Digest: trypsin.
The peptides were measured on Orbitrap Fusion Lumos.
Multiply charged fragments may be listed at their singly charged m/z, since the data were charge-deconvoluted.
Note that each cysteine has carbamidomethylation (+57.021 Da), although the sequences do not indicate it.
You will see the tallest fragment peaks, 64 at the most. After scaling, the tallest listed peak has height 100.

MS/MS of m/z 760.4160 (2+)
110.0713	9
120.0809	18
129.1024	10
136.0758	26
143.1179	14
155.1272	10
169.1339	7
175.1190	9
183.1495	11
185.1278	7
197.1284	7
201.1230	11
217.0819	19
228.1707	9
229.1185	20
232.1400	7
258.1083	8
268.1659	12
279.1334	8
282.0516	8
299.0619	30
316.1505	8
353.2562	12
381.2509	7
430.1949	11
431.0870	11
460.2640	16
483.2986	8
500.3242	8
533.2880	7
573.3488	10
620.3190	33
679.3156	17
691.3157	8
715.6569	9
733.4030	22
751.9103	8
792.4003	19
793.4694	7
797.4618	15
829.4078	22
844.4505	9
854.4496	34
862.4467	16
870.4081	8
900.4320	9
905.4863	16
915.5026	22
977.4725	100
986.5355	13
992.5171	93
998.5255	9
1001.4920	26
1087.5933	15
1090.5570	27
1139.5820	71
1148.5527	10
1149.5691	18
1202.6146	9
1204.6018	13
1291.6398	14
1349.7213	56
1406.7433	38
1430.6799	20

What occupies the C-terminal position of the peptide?
Arginine [R].

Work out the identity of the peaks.
110.0713	imm. H
120.0809	imm. F
143.1179	a2
185.1278	y1
268.1659	b3
353.2562	a4
381.2509	b4
679.3156	y5
751.9103	p-NH3(2+)
792.4003	y6
905.4863	y7
992.5171	y8
1139.5820	y9
1349.7213	y11
1406.7433	y12

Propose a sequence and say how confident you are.
1) LGPLFSLLNENHR(+10)	0.99

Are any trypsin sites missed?
No, none.

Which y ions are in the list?
y1, y5, y6, y7, y8, y9, y11 and y12.

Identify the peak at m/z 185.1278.
The ion at m/z 185.1278 is y1, corresponding to the last residue (R), charge 1+.

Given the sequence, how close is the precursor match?
The calculated m/z equals 760.4164; accordingly, the error equals -0.5 ppm.